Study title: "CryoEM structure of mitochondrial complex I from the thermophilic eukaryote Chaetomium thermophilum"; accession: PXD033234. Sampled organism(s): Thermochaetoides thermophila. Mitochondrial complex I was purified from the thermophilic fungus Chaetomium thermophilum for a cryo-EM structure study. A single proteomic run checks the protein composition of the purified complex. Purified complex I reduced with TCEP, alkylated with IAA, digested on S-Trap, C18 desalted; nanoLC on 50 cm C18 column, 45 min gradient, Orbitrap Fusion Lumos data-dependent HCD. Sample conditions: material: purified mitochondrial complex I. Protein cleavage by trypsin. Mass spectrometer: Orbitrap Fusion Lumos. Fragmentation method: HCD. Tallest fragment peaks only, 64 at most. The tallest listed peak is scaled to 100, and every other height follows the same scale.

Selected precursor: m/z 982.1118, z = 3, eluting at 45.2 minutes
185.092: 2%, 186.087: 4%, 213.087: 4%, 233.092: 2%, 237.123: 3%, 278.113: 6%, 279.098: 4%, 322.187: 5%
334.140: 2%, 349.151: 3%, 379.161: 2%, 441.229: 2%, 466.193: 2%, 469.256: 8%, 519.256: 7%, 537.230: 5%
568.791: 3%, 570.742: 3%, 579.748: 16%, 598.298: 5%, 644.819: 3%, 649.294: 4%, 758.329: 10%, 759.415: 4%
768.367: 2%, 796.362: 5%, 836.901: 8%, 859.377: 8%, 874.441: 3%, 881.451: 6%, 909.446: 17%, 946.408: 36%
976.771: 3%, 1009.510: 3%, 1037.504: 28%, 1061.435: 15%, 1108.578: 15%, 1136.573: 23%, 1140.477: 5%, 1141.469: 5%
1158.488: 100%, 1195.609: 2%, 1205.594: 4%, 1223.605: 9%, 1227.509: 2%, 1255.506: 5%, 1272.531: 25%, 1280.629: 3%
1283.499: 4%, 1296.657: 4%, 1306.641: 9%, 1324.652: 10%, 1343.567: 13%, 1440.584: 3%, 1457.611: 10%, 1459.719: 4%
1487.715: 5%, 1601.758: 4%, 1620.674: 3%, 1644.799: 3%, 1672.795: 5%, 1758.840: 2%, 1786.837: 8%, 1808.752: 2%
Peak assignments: y2 +FR = 322.19 | y3 +F = 469.26 | y4 +E = 598.30 | y5 +C[Carbamidomethyl] = 758.33 | y6 +T = 859.38 | y7 +S = 946.41 | y8 +D = 1061.44 | y9 +P = 1158.49 | y9(2+) = 579.75 | y10 +N = 1272.53 | y11 +A = 1343.57 | y12 +N = 1457.61 | y13 +Y = 1620.67 | y15 +ST = 1808.75 | b2 +YD = 279.10 | b5 +VDR = 649.29 | b6 +F = 796.36 | b7 +I = 909.45 | b8 +Q = 1037.50 | b8(2+) = 519.26 | b9 +V = 1136.57 | b9(2+) = 568.79 | b10 +S = 1223.61 | b11 +T = 1324.65 | b12 +Y = 1487.72 | b13 +N = 1601.76 | b14 +A = 1672.80 | b14(2+) = 836.90 | b15 +N = 1786.84 | y9-18 = 1140.48 | y9-17 = 1141.47 | y9-18(2+) = 570.74 | y10-17 = 1255.51 | y12-17 = 1440.58 | b10-18 = 1205.59 | b11-18 = 1306.64 | a6 = 768.37 | a7 = 881.45 | a8 = 1009.51 | a9 = 1108.58 | a10 = 1195.61 | a11 = 1296.66 | a12 = 1459.72 | a14 = 1644.80 | a15 = 1758.84 | int PD-28 = 185.09 | int NA = 186.09 | int PD = 213.09 | int YN = 278.11 | int YNA = 349.15 | int TYN = 379.16 | int STYN = 466.19
Candidate sequences:
1. YDVDRFIQVSTYNANPDSTC[Carbamidomethyl]EFFR (very strong, 99%)
PTMs: carbamidomethylation on C20; Calculated monoisotopic mass: 2943.3134 Da; Precursor error: +0.1 ppm; Protein: NADH dehydrogenase (Ubiquinone)-like protein (CTHT_0048740, G0SB35); Position in protein: 147-170; Species: Chaetomium thermophilum